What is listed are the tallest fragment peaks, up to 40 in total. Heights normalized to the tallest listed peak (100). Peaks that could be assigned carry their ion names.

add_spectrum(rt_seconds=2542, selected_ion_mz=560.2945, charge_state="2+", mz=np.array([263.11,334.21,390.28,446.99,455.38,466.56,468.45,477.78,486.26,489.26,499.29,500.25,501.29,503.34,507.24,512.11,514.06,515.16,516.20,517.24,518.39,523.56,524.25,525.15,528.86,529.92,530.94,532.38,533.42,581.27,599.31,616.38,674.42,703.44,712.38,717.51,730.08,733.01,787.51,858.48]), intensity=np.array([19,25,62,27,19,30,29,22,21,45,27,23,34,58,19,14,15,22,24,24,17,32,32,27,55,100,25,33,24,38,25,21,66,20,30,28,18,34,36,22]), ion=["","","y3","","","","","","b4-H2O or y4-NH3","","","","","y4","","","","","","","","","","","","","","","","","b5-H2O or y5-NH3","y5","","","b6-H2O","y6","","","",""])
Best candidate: EC[+57.0215]LTLLSQR
P(correct): 0.80

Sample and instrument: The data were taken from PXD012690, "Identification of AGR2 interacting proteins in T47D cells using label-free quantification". The sample is from Homo sapiens. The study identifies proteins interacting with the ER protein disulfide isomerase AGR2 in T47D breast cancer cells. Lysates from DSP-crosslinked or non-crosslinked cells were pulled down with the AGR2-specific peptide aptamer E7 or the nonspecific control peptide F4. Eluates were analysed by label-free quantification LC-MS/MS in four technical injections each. DSP crosslinking, NP-40 lysis, streptavidin-bound biotinylated peptide pull-down, glycine elution, FASP trypsin digestion, C18 desalting; nanoAcquity C18 65 min gradient, LTQ Orbitrap Velos, CID top-8, label-free quantification. Sample details: strain: T47D; material: cell lysate pull-down eluate; medium: DMEM high glucose with 10% fetal bovine serum. The protease used was trypsin. The instrument was LTQ Orbitrap Velos, and the fragmentation method was CID. The fragment scans are low resolution (about ±0.5 m/z).